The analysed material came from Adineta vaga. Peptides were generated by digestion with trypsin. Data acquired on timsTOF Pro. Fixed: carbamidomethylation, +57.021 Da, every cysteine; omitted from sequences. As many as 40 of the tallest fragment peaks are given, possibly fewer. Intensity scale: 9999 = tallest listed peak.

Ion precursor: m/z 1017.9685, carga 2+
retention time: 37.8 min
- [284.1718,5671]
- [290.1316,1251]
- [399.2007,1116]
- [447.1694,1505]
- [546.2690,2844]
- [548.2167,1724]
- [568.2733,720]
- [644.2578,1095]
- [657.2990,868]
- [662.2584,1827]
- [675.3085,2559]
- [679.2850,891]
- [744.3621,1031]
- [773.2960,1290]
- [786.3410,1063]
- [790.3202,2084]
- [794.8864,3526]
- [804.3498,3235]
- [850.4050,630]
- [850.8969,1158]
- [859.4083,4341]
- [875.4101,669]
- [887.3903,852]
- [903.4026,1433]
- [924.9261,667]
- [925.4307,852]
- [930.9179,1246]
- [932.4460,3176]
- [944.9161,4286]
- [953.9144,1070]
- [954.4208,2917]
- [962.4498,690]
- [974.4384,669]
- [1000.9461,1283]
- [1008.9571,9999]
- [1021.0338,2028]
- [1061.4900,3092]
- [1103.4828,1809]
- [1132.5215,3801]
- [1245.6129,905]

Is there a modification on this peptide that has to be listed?
Nope.

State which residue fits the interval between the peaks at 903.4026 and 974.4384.
Gap of 71.0358 observed, consistent with residue mass 71.0371 for alanine (A).

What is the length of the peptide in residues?
16 residues.

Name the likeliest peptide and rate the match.
1. WMETNQLAEKDEFEHK | 0.98

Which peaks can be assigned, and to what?
1008.9571  p-H2O 2+
284.1718  y2
859.4083  y14 2+
944.9161  b15 2+
1132.5215  y9
794.8864  y13 2+
804.3498  y6
932.4460  y7
1061.4900  y8
790.3202  b6
662.2584  b5
1103.4828  b9
548.2167  b4
447.1694  b3
903.4026  b7
773.2960  b6-NH3
290.1316  a2
850.8969  y14-NH3 2+
786.3410  y6-H2O
744.3621  y12 2+
1245.6129  y10
925.4307  y15 2+ isotope
875.4101  a7
974.4384  b8
924.9261  y15 2+
850.4050  y14-H2O 2+

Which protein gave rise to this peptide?
Heat shock protein 70 (EDS130_LOCUS9429, A0A813Z5V3, Adineta ricciae), residues 581 to 596; it is shared, with other genes numbering 1.

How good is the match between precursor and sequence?
The theoretical value, m/z 1017.9649, yields a relative error of +3.5 ppm.

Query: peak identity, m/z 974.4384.
The identity of the m/z 974.4384 peak is b8: the first 8 residues (WMETNQLA), charge 1+.